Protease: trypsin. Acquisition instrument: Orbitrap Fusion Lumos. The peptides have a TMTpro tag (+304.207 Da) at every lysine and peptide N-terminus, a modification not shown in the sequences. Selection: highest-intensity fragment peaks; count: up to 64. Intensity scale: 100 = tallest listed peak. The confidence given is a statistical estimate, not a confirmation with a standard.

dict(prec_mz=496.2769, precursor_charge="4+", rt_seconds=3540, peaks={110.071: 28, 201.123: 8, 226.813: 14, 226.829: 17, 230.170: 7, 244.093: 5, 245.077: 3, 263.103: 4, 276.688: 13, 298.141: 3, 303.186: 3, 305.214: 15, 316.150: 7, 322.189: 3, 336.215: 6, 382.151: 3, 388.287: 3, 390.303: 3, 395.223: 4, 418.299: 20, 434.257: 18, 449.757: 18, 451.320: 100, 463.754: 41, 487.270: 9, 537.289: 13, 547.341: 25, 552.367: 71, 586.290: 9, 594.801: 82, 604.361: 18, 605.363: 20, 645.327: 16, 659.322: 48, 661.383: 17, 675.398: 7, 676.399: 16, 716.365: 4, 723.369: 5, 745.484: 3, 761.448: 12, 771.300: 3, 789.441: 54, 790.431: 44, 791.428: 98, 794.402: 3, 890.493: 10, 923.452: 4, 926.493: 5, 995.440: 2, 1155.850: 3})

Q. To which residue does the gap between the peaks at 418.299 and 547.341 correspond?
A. Difference 129.042, in line with glutamate (E) (residue mass 129.043).

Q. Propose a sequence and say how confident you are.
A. LENQHFDEITK (prob. 0.99)

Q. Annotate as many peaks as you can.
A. {"H immonium": 110.071, "int. EN": 244.093, "int. DE": 245.077, "int. FD": 263.103, "y_2²⁺": 276.688, "intact tag": 305.214, "a_1": 390.303, "b_1": 418.299, "y_1": 451.320, "b_5²⁺": 463.754, "b_6²⁺": 537.289, "b_2": 547.341, "y_2": 552.367, "b_7-NH3²⁺": 586.290, "b_7²⁺": 594.801, "b_8²⁺": 659.322, "b_3": 661.383, "a_4": 761.448, "b_4": 789.441, "b_5": 926.493}